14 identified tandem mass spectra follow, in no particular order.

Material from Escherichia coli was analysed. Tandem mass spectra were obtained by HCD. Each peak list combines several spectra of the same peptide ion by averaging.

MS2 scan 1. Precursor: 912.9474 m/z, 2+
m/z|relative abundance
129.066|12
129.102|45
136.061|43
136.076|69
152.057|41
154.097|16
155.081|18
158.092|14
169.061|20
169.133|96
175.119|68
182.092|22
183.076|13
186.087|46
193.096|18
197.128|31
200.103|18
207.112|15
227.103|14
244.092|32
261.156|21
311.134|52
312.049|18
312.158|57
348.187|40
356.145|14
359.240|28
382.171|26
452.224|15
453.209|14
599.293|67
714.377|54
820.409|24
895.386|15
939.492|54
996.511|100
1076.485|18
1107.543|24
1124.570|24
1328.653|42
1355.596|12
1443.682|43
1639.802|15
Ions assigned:
175.119	y1 +R
359.240	y3 +AI
714.377	y6 +PEE
939.492	y8 +PQ
996.511	y9 +G
1124.570	y10 +Q
1328.653	y12 +GF
1443.682	y13 +D
1639.802	y15 +PV
820.409	y15^2+
186.087	b2 +GQ
1107.543	y10-17
169.061	b2-17
158.092	a2
155.081	int. GP
169.133	int. PV-28
197.128	int. PV
227.103	int. PE
312.158	int. PVD
356.145	int. PEE
Peptide: GQPVDGFQGPQPEEAIR
How sure: 99%
Lower-ranked matches: nothing close
Modified residues: none; Calculated mass: 1823.8802 Da; Organism: Escherichia coli

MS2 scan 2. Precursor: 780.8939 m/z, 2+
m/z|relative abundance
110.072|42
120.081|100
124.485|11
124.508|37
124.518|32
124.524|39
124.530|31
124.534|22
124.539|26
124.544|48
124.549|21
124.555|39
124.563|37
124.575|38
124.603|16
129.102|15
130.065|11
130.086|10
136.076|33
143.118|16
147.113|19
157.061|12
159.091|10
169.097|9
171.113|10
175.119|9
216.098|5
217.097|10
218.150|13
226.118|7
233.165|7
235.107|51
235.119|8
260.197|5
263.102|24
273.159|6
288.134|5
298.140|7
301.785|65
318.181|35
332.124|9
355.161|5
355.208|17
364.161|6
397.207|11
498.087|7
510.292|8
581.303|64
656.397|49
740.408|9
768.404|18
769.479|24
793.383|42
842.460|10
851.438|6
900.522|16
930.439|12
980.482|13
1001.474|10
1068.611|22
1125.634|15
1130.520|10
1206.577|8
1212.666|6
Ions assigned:
147.113	y1 +K
218.150	y2 +A
355.208	y3 +H
581.303	y5 +PE
793.383	y7 +PD
930.439	y8 +H
1001.474	y9 +A
1130.520	y10 +E
171.113	b2 +GL
318.181	b3 +F
768.404	b7
980.482	b9 +PD
1206.577	b11 +PE
129.102	y1-18
130.086	y1-17
143.118	a2
740.408	a7
364.161	int. PEH
110.072	Imm-H
120.081	Imm-F
Peptide: GLFIEAHPDPEHAK
How sure: 99%
Lower-ranked matches: nothing close
Modified residues: none; Calculated mass: 1559.7732 Da; Organism: Escherichia coli

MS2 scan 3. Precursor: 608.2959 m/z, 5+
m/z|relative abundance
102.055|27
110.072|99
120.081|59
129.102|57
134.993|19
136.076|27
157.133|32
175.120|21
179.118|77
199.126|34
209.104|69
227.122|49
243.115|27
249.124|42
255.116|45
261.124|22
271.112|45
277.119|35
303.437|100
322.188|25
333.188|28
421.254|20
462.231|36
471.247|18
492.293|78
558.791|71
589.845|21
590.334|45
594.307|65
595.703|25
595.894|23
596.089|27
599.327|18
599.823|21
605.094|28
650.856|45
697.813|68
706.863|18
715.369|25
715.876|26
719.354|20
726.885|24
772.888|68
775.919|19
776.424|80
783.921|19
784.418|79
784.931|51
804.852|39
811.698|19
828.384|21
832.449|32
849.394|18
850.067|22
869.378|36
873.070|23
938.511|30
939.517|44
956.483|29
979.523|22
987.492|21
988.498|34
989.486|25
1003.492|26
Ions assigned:
175.120	y1 +R
333.188	y3 +TG
462.231	y4 +E
590.334	y5 +K
832.449	y7 +IE
979.523	y8 +F
558.791	y9^2+ +H
594.307	y10^2+ +A
650.856	y11^2+ +L
715.369	y12^2+ +E
772.888	y13^2+ +D
811.698	y20^3+
849.394	y21^3+ +I
873.070	y22^3+ +A
209.104	b2 +HA
322.188	b3 +I
421.254	b4 +V
492.293	b5 +A
697.813	b12^2+
804.852	b14^2+ +VD
869.378	b15^2+ +E
706.863	y12-17^2+
102.055	Imm-E
110.072	Imm-H
120.081	Imm-F
715.876	y12^2+ M+1
Peptide: HAIVAITEHM(+15.99)C(+57.02)DVDELAHFIEKETGR
How sure: 99%
Lower-ranked matches: nothing close
Modified residues: oxidation on M10 and carbamidomethylation on C11; Calculated mass: 3036.4433 Da; Organism: Escherichia coli

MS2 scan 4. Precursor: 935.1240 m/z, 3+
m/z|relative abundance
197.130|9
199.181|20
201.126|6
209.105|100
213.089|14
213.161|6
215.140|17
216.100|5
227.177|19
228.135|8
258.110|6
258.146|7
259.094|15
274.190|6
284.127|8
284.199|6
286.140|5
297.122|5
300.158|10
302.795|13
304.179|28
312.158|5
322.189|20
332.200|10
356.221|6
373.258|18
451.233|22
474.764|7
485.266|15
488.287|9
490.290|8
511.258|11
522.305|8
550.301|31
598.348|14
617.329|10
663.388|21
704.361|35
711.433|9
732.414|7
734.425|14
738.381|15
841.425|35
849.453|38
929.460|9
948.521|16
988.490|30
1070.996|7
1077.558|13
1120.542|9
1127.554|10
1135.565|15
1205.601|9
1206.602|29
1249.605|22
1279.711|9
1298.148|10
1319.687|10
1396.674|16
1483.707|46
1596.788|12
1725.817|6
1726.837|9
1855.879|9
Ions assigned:
274.190	y2 +VR
373.258	y3 +V
488.287	y4 +D
617.329	y5 +E
704.361	y6 +S
841.425	y7 +H
988.490	y8 +F
1135.565	y9 +F
1855.879	y15
1070.996	y18^2+ +ADV
1127.554	y19^2+ +L
1298.148	y22^2+ +IEV
209.105	b2 +HA
322.189	b3 +I
451.233	b4 +E
550.301	b5 +V
663.388	b6 +L
332.200	b6^2+
734.425	b7 +A
849.453	b8 +D
948.521	b9 +V
474.764	b9^2+
1077.558	b10 +E
1206.602	b11 +E
1319.687	b12 +I
304.179	b3-18
522.305	a5
929.460	p-17^3+
201.126	int. IS
213.161	int. VL
259.094	int. EE
284.199	int. VLA
286.140	int. ADV
300.158	int. LAD
Peptide: HAIEVLADVEEISFN(+0.98)FFHSEDVVR
How sure: 99%
Lower-ranked matches: nothing close
Modified residues: deamidation on N15; Calculated mass: 2802.3501 Da; Organism: Escherichia coli

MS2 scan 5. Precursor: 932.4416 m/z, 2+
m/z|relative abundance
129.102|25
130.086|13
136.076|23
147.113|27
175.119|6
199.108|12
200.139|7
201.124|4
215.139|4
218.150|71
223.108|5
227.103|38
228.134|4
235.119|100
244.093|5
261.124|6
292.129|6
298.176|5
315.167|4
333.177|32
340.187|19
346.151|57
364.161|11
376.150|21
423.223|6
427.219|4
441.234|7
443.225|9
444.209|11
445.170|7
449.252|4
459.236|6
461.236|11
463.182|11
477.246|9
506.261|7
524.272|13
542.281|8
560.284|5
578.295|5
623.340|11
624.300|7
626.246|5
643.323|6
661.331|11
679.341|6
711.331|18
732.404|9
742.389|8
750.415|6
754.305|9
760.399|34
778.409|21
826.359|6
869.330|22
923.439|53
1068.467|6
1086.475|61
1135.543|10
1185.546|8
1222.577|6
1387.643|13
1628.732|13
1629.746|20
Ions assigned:
147.113	y1 +K
218.150	y2 +A
333.177	y3 +N(+0.98)
461.236	y4 +Q
624.300	y5 +Y
711.331	y6 +S
826.359	y7 +D
1086.475	y9 +PY
1185.546	y10 +V
1387.643	y12 +TT
235.119	b2 +HP
364.161	b3 +E
477.246	b4 +I
578.295	b5 +T
679.341	b6 +T
778.409	b7 +V
129.102	y1-18
130.086	y1-17
200.139	y2-18
201.124	y2-17
315.167	y3-18
443.225	y4-18
444.209	y4-17
1068.467	y9-18
346.151	b3-18
459.236	b4-18
560.284	b5-18
661.331	b6-18
760.399	b7-18
1135.543	b10-18
1222.577	b11-18
1628.732	b14-18
449.252	a4
750.415	a7
923.439	p-18^2+
199.108	int. PE-28
215.139	int. IT
227.103	int. PE
244.093	int. QN(+0.98)
261.124	int. PY
292.129	int. YQ
298.176	int. TVP
340.187	int. PEI
376.150	int. PYD
441.234	int. PEIT
463.182	int. PYDS
542.281	int. PEITT
626.246	int. PYDSY
754.305	int. PYDSYQ
136.076	Imm-Y
1629.746	b14-18 M+1
Peptide: HPEITTVPYDSYQN(+0.98)AK
How sure: 99%
Lower-ranked matches: nothing close
Modified residues: deamidation on N14; Calculated mass: 1862.8687 Da; Organism: Escherichia coli

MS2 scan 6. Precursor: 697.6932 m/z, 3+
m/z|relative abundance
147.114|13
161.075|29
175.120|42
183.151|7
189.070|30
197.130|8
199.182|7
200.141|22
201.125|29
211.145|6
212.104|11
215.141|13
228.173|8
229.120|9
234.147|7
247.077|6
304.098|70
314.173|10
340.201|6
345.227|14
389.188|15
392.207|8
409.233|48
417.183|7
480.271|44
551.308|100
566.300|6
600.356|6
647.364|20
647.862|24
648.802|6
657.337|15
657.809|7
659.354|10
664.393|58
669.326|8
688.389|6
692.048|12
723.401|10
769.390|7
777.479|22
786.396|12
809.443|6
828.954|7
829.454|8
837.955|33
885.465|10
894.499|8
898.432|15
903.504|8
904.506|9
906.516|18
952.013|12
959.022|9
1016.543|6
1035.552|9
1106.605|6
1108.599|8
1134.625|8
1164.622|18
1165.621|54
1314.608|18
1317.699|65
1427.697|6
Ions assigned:
175.120	y1 +R
409.233	y3 +PH
480.271	y4 +A
551.308	y5 +A
664.393	y6 +L
777.479	y7 +L
906.516	y8 +E
1106.605	y10 +AE
1317.699	y12 +PN
659.354	y12^2+
723.401	y13^2+ +K
809.443	y15^2+ +TA
837.955	y16^2+ +G
894.499	y17^2+ +I
952.013	y18^2+ +D
189.070	b2 +GM
304.098	b3 +D
417.183	b4 +I
1314.608	b13
657.809	b13^2+
1427.697	b14 +L
392.207	y3-17
647.364	y6-17
828.954	y16-18^2+
648.802	b13-18^2+
161.075	a2
389.188	a4
200.141	int. AK
201.125	int. DI-28
212.104	int. PN
229.120	int. DI
247.077	int. MD
340.201	int. KPN
829.454	y16-18^2+ M+1
Peptide: GMDIGTAKPNAEELLAAPHR
How sure: 99%
Lower-ranked matches: nothing close
Modified residues: none; Calculated mass: 2090.0579 Da; Organism: Escherichia coli

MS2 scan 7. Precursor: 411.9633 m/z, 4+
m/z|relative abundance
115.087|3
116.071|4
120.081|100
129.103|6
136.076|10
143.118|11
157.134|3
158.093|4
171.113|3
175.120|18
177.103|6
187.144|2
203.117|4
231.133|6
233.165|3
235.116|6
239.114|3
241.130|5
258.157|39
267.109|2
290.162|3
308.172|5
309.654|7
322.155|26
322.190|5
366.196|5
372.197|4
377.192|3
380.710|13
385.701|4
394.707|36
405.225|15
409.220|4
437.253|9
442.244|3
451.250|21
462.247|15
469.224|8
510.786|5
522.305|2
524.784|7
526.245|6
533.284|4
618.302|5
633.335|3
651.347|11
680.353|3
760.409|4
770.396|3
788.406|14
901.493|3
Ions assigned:
175.120	y1 +R
322.155	y2 +M(+15.99)
469.224	y3 +F
235.116	y3^2+
526.245	y4 +G
171.113	b2 +GI
308.172	b3 +H
409.220	b4 +T
522.305	b5 +L
651.347	b6 +E
788.406	b7 +H
394.707	b7^2+
901.493	b8 +L
451.250	b8^2+
524.784	b9^2+ +F
158.093	y1-17
258.157	y2-64
405.225	y3-64
203.117	y3-64^2+
462.247	y4-64
533.284	y5-64
680.353	y6-64
290.162	b3-18
633.335	b6-18
770.396	b7-18
385.701	b7-18^2+
442.244	b8-18^2+
143.118	a2
760.409	a7
239.114	int. HT
267.109	int. EH
120.081	Imm-F
Peptide: GIHTLEHLFAGFM(+15.99)R
How sure: 99%
Lower-ranked matches: nothing close
Modified residues: oxidation on M13; Calculated mass: 1643.8242 Da; Organism: Escherichia coli

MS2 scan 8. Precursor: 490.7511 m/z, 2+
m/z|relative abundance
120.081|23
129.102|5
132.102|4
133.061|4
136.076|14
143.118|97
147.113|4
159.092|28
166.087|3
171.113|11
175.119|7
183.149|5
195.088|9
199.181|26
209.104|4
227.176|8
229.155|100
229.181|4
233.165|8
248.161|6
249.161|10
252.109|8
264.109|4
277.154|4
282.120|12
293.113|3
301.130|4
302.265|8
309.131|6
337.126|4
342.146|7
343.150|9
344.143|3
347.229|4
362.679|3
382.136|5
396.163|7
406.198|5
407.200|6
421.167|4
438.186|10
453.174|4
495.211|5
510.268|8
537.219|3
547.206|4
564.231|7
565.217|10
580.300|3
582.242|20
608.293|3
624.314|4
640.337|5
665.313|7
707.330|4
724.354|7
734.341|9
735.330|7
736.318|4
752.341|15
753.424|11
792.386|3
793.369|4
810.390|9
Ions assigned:
132.102	y1 +L
229.155	y2 +P
510.268	y5 +HGS
624.314	y6 +N
810.390	y7 +W
171.113	b2 +GI
608.293	b5 +WNH
665.313	b6 +G
752.341	b7 +S
792.386	y7-18
793.369	y7-17
734.341	b7-18
143.118	a2
580.300	a5
724.354	a7
195.088	int. HG
252.109	int. NH
264.109	int. HGS-18
282.120	int. HGS
301.130	int. WN
309.131	int. NHG
396.163	int. NHGS
438.186	int. WNH
495.211	int. WNHG
159.092	Imm-W
Peptide: GIWNHGSPL
How sure: 99%
Lower-ranked matches: nothing close
Modified residues: none; Calculated mass: 979.4876 Da; Organism: Escherichia coli

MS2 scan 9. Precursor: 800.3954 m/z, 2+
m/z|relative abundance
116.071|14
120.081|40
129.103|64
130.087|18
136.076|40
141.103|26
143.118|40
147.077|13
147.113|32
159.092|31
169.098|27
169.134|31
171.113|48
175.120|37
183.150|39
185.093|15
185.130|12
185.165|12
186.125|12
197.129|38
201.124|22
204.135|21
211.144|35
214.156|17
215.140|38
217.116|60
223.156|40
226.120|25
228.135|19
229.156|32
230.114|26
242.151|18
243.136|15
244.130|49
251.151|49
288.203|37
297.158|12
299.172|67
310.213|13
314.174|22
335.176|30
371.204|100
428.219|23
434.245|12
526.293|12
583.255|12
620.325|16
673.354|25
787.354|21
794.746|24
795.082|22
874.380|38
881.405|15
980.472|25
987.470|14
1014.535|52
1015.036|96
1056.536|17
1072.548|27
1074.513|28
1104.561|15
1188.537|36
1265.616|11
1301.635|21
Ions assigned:
147.113	y1 +K
204.135	y2 +G
335.176	y3 +M
434.245	y4 +V
620.325	y5 +W
251.151	b2 +HL
881.405	b8
980.472	b9 +V
1265.616	b11 +WV
129.103	y1-18
130.087	y1-17
186.125	y2-18
223.156	a2
159.092	Imm-W
Peptide: HLDLESGEVWVMGK
How sure: 99%
Lower-ranked matches: nothing close
Modified residues: none; Calculated mass: 1598.7763 Da; Organism: Escherichia coli

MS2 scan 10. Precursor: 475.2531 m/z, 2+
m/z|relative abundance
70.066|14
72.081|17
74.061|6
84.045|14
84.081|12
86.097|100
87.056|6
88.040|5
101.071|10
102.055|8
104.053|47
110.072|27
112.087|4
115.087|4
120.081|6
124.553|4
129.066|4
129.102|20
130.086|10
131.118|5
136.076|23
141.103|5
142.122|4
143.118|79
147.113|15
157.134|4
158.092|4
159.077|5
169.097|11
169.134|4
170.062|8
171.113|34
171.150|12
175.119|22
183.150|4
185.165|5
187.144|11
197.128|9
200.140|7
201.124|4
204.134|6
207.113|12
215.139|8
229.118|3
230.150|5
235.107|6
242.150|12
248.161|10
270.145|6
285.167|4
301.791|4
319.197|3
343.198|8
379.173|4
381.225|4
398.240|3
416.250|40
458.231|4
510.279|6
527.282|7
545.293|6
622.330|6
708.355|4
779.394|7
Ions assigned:
147.113	y1 +K
248.161	y2 +T
319.197	y3 +A
416.250	y4 +P
545.293	y5 +E
708.355	y6 +Y
779.394	y7 +A
171.113	b2 +GL
242.150	b3 +A
129.102	y1-18
130.086	y1-17
230.150	y2-18
398.240	y4-18
527.282	y5-18
143.118	a2
141.103	int. PA-28
169.097	int. PA
207.113	int. AY-28
235.107	int. AY
270.145	int. PAT
70.066	Imm-P
74.061	Imm-T
84.045	Imm-E-18
84.081	Imm-K-17
86.097	Imm-L/I
102.055	Imm-E
136.076	Imm-Y
Peptide: GLAYEPATK
How sure: 99%
Lower-ranked matches: nothing close
Modified residues: none; Calculated mass: 948.4916 Da; Organism: Escherichia coli

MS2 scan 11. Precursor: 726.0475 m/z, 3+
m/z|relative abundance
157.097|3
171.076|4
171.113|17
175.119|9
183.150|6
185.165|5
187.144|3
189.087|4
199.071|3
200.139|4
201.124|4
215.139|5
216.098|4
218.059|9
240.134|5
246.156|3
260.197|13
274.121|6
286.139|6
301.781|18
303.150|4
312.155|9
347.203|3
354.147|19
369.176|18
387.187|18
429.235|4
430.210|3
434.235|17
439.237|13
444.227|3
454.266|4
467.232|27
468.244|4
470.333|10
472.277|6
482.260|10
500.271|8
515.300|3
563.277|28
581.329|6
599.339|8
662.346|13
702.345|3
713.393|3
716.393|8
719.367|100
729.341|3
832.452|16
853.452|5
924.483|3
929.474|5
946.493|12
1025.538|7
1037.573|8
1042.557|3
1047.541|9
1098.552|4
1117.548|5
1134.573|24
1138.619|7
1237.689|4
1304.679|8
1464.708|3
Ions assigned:
175.119	y1 +R
246.156	y2 +A
347.203	y3 +T
434.235	y4 +S
563.277	y5 +E
662.346	y6 +V
719.367	y7 +G
832.452	y8 +I
946.493	y9 +N
1047.541	y10 +T
1134.573	y11 +S
1304.679	y13 +GI
1464.708	y14 +C(+57.02)
171.113	b2 +GI
286.139	b3 +D
387.187	b4 +T
500.271	b5 +I
599.339	b6 +V
929.474	b9 +LC(+57.02)G
1042.557	b10 +I
702.345	y7-17
1117.548	y11-17
369.176	b4-18
482.260	b5-18
581.329	b6-18
472.277	a5
157.097	int. GV
171.076	int. ST-18
187.144	int. TI-28
189.087	int. ST
201.124	int. IS
215.139	int. TI
216.098	int. TN
218.059	int. C(+57.02)G
274.121	int. LC(+57.02)
429.235	int. DTIV
430.210	int. VLC(+57.02)G
444.227	int. LC(+57.02)GI
Peptide: GIDTIVLC(+57.02)GISTNIGVESTAR
How sure: 99%
Lower-ranked matches: nothing close
Modified residues: carbamidomethylation on C8; Calculated mass: 2175.1205 Da; Organism: Escherichia coli

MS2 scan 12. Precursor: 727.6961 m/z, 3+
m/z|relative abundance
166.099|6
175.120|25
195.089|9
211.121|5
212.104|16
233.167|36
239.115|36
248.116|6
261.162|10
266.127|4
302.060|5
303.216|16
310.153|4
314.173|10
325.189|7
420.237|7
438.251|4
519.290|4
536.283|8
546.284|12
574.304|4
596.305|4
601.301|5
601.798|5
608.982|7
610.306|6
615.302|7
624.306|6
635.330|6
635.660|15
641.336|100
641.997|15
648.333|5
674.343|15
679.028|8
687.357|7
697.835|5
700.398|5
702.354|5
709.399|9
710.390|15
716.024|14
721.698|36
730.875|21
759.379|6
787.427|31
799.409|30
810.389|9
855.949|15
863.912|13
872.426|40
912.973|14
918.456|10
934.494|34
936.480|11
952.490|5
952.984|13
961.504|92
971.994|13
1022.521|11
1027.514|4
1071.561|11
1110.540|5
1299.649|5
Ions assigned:
175.120	y1 +R
546.284	y4 +GQW
674.343	y5 +Q
787.427	y6 +L
934.494	y7 +F
1071.561	y8 +H
536.283	y8^2+
1299.649	y10 +NN
759.379	y12^2+ +FA
872.426	y14^2+ +PE
936.480	y15^2+ +K
971.994	y16^2+ +A
648.333	y16^3+
1022.521	y17^2+ +T
239.115	b2 +HT
310.153	b3 +A
438.251	b4 +K
1110.540	b10
624.306	b11^2+ +H
697.835	b12^2+ +F
863.912	y14-17^2+
420.237	b4-18
615.302	b11-18^2+
211.121	a2
721.698	p-18^3+
Peptide: HTAKPEFANNHFLQGQWR
How sure: 99%
Lower-ranked matches: nothing close
Modified residues: none; Calculated mass: 2180.0664 Da; Organism: Escherichia coli

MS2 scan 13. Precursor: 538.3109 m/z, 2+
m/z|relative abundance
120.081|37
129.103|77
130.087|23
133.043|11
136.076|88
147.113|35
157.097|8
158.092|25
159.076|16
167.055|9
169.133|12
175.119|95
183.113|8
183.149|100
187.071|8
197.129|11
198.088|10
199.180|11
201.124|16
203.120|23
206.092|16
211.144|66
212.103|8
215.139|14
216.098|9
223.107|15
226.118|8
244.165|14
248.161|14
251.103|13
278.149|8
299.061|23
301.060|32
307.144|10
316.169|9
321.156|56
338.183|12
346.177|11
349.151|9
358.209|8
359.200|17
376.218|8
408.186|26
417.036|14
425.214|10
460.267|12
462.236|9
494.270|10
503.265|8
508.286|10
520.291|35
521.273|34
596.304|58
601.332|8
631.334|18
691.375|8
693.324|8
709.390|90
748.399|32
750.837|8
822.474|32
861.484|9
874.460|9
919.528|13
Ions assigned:
147.113	y1 +K
248.161	y2 +T
376.218	y3 +Q
596.304	y5 +GY
709.390	y6 +I
822.474	y7 +L
919.528	y8 +P
460.267	y8^2+
157.097	b2 +GV
130.087	y1-17
358.209	y3-18
521.273	y4-18
691.375	y6-18
129.103	a2
349.151	int. GYQ
462.236	int. IGYQ
136.076	Imm-Y
Peptide: GVPLIGYQTK
How sure: 99%
Lower-ranked matches: nothing close
Modified residues: none; Calculated mass: 1074.6073 Da; Organism: Escherichia coli

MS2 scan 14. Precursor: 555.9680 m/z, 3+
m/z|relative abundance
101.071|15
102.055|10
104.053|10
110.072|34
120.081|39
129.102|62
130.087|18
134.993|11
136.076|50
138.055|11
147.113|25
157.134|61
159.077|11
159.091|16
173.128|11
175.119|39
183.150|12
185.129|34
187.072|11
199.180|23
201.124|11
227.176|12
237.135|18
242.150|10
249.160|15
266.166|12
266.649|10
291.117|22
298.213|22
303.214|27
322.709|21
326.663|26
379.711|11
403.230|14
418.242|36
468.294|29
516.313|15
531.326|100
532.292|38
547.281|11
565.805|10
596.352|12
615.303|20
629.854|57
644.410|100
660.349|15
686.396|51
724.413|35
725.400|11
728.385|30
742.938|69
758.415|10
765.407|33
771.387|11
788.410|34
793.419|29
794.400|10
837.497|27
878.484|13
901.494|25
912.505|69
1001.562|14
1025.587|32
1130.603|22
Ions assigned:
175.119	y1 +R
532.292	y4 +PLM(+15.99)
266.649	y4^2+
660.349	y5 +Q
788.410	y6 +Q
901.494	y7 +I
237.135	b2 +HV
326.663	b6^2+
765.407	b7 +L
878.484	b8 +I
468.294	y4-64
596.352	y5-64
724.413	y6-64
771.387	y6-17
837.497	y7-64
101.071	Imm-Q
104.053	Imm-M
110.072	Imm-H
120.081	Imm-F
Peptide: HVFGNPLIQQPLM(+15.99)R
How sure: 99%
Lower-ranked matches: nothing close
Modified residues: oxidation on M13; Calculated mass: 1664.8821 Da; Organism: Escherichia coli